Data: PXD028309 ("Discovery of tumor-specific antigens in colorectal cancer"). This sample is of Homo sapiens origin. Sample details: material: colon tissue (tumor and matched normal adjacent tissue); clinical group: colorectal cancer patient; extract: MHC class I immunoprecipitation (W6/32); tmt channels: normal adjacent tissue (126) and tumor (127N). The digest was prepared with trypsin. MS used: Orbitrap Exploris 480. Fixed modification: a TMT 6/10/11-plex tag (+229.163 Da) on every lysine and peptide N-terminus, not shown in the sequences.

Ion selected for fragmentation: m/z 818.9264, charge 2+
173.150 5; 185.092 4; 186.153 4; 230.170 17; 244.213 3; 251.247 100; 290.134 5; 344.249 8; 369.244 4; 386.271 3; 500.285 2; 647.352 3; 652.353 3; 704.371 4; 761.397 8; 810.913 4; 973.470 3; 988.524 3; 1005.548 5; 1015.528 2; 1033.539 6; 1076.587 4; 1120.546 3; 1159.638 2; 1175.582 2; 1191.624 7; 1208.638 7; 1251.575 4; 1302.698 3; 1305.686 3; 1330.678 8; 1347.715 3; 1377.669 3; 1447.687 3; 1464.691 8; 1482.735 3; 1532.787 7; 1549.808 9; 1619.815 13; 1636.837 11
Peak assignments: 290.134 [y3 +PSS], 973.470 [y11], 1120.546 [y12 +F], 1251.575 [y13 +M], 386.271 [b1 +R], 1033.539 [b8], 1191.624 [b10 +AS], 1347.715 [b11 +R], 500.285 [b2-NH3], 647.352 [b3-NH3], 704.371 [b4-NH3], 761.397 [b5-NH3], 1015.528 [b8-H2O], 1330.678 [b11-NH3], 1005.548 [a8], 1636.837 [p], 230.170 [cleaved tag]
Sequences that fit:
1. RMFGGPGTASRPSS: high, 90%
Molecular formula: C66[13C]4H114N21[15N]O21S
Precursor mass error: +1.7 ppm
Matched intensity: 32%
From protein: Vimentin (VIM, P08670)
Organism: Homo sapiens
Precursor neutral mass: 1635.838 Da
Residues whose order the peaks leave open: G4-T8, A9-S10, P12-S14